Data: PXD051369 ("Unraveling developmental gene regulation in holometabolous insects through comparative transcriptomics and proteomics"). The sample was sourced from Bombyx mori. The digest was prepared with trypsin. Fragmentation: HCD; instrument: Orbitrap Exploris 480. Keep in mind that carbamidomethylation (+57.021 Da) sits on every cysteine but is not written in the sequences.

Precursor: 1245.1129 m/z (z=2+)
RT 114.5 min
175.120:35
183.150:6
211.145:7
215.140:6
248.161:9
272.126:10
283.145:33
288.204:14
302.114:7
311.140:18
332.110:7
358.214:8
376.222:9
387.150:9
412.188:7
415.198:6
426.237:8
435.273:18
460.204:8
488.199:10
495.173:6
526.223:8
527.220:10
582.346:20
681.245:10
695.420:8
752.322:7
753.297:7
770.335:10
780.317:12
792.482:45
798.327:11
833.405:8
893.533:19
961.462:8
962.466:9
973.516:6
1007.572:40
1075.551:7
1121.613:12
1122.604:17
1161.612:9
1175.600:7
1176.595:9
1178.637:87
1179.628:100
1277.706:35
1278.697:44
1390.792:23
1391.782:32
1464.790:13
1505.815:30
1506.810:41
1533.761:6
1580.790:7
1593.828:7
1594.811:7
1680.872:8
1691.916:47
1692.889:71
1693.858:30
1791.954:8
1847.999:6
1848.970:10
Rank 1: FYTDDGVWDLVGNNTPIFFIR
How sure: 99%
Modifications: none
Formula: C118H165N27O33
Calculated monoisotopic mass: 2488.2063 Da
Mass error: +2.0 ppm
Intensity explained: 58%
Backbone bonds with an ion: 18 of 20
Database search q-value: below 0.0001
Neutral mass: 2488.211 Da
Order not shown by the fragments: F1-Y2, G6-V7
Peaks accounted for:
y1 175.120
y2 288.204
y3 435.273
y4 582.346
y5 695.420
y6 792.482
y7 893.533
y8 1007.572
y9 1121.613
y10 1178.637
y11 1277.706
y12 1390.792
y13 1505.815
y14 1691.916
y16 1847.999
b2 311.140
b3 412.188
b4 527.220
b7 798.327
y10-NH3 1161.612
b6-H2O 681.245
b7-H2O 780.317
a2 283.145
a7 770.335
internal-PI-CO 183.150
internal-PI 211.145
internal-DGV 272.126
internal-WD 302.114
internal-TDD 332.110
internal-PIF 358.214
internal-DDGV 387.150
internal-WDL 415.198
internal-NTPI 426.237
internal-YTDD 495.173
y13 13C 1506.810